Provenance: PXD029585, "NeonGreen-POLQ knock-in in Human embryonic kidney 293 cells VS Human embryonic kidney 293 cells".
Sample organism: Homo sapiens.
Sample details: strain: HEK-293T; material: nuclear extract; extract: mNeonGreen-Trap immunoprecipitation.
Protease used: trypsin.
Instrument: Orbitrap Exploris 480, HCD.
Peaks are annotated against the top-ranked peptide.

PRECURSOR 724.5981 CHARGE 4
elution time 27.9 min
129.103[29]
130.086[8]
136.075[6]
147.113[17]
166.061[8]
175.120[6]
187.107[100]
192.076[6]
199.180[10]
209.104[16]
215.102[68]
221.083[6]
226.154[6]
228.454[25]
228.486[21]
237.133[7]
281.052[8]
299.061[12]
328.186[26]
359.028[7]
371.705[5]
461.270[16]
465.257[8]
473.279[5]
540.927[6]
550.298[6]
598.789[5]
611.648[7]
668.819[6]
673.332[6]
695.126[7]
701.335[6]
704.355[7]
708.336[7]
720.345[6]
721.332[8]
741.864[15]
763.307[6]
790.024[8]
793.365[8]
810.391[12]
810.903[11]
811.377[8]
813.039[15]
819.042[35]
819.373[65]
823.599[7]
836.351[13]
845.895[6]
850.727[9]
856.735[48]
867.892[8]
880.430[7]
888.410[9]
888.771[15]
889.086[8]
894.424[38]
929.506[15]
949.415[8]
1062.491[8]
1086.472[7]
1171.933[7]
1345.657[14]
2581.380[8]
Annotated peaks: 147.11 -> y1; 461.27 -> y4; 704.36 -> y6; 929.51 -> y8; 465.26 -> y8(2+); 1345.66 -> y12; 673.33 -> y12(2+); 741.86 -> y13(2+); 810.39 -> y14(2+); 867.89 -> y15(2+); 790.02 -> y21(3+); 819.04 -> y22(3+); 856.74 -> y23(3+); 894.42 -> y24(3+); 215.10 -> b2; 328.19 -> b3; 129.10 -> y1-18; 130.09 -> y1-17; 845.90 -> b16-18(2+); 187.11 -> a2; 720.35 -> precursor-17(4+); 226.15 -> internal-PK; 819.37 -> y22(3+) M+1
Potential peptides:
1. DVLLSSSSRTDDHHGTEEPKQDTNVK (prob. 0.90)
Calculated monoisotopic mass: 2894.3642 Da; Explained intensity: 61%; Organism: Homo sapiens